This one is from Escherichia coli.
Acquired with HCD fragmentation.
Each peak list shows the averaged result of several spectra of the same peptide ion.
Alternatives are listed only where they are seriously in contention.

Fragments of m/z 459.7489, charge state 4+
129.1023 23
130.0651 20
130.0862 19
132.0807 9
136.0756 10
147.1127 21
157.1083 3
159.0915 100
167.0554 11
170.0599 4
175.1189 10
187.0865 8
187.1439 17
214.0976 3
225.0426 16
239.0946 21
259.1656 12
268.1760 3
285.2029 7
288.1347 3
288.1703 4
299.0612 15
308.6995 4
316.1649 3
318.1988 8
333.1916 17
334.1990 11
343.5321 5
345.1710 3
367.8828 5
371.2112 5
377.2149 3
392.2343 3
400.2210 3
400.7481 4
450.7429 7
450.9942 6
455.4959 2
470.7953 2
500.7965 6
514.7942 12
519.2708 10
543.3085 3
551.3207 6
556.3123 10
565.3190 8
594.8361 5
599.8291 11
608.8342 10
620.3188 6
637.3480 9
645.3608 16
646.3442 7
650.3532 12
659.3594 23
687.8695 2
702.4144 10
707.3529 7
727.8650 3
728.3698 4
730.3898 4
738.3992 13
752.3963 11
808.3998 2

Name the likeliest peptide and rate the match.
RKPYVRPMTSTWWK
How sure: high, 99%

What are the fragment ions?
159.0915 imm. W; 659.3594 b11++; 129.1023 y1-H2O; 147.1127 y1; 130.0862 y1-NH3; 333.1916 y2; 650.3532 b11-H2O++; 514.7942 b8++; 599.8291 b10-H2O++; 752.3963 b12++; 608.8342 b10++; 556.3123 b9-H2O++; 519.2708 y3; 136.0756 imm. Y; 565.3190 b9++; 285.2029 b2; 707.3529 y5; 620.3188 y4; 343.5321 b8+++; 728.3698 y11++ isotope; 400.7481 b6++; 727.8650 y11++; 316.1649 y2-NH3; 345.1710 y5-H2O++; 377.2149 b9+++; 268.1760 b2-NH3; 288.1347 int TW; 392.2343 b6-NH3++; 455.4959 prec-NH3++++; 808.3998 y6

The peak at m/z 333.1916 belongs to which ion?
The signal at m/z 333.1916 is annotated y2: the last 2 residues (WK), charge 1+.